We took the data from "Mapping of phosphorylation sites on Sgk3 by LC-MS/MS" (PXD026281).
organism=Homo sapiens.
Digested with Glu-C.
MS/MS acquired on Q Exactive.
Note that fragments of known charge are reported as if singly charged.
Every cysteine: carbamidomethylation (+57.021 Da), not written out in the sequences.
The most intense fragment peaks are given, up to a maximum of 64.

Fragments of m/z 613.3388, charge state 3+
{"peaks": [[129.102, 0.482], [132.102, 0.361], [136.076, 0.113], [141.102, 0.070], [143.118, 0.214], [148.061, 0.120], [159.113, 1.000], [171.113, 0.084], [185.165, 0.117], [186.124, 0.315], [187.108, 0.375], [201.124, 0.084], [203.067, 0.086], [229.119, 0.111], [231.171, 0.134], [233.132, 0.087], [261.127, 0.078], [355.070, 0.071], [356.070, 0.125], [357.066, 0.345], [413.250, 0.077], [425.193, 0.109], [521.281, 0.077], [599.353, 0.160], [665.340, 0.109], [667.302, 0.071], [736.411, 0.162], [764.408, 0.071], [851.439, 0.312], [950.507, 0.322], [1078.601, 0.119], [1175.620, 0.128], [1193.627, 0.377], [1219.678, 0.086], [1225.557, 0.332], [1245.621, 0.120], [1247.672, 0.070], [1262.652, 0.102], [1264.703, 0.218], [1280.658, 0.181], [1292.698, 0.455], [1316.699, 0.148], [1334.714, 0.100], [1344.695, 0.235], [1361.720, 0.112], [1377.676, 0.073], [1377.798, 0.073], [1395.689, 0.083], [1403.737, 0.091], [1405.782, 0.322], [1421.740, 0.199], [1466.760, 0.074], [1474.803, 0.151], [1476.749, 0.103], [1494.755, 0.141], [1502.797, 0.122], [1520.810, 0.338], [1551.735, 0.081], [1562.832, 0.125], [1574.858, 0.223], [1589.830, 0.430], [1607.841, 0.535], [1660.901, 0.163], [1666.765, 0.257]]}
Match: SVGKGAVHDVKDVLDSVL
Probability correct: 99%
Mods: none
Calculated mass: 1836.9945 Da
Neutral mass: 1836.995 Da
Fragment ions:
mz,ion
159.113,a2
1607.841,b16
1292.698,b13
1589.830,b16-18
1193.627,b12
187.108,b2
132.102,y1
1520.810,b15
1405.782,b14
950.507,b10
186.124,internal GK
851.439,b9
1264.703,a13
143.118,internal AV-28
736.411,b8
599.353,b7
231.171,y2
1175.620,b12-18
1502.797,b15-18
1078.601,b11
229.119,internal LD
203.067,internal DS
201.124,internal LD-28
171.113,internal AV